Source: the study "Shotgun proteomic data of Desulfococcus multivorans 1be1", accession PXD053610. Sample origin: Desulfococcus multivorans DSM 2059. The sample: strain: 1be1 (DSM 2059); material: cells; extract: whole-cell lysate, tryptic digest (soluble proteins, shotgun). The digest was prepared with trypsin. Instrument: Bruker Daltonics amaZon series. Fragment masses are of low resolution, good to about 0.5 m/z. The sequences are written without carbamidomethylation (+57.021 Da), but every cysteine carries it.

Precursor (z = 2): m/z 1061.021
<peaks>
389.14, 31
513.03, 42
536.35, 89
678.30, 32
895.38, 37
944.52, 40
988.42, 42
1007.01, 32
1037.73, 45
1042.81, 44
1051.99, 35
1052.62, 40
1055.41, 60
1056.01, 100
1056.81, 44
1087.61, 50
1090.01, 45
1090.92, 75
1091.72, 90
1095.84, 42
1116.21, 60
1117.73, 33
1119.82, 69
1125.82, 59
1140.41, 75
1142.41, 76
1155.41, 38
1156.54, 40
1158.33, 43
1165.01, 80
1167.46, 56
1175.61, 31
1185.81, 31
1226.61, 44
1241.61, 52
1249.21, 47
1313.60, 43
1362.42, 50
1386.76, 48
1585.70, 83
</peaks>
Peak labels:
mz,ion
389.14,y(3)
536.35,y(4)
678.30,y(6)
895.38,y(8)
1037.73,y(10)
1051.99,precursor-H2O++
1226.61,b(13)
1386.76,b(14)
1585.70,b(17)
Putative peptide: EVDILIVGGGMAACGAAFEIK
Chance of being right: 0.90
PTMs: only the fixed ones
Share of listed intensity explained: 21%
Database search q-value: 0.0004
Source protein: Adenylylsulfate reductase, alpha subunit (dsmv_0618, S7UU91)
Protein's organism: Desulfococcus multivorans
Precursor neutral mass: 2120.027 Da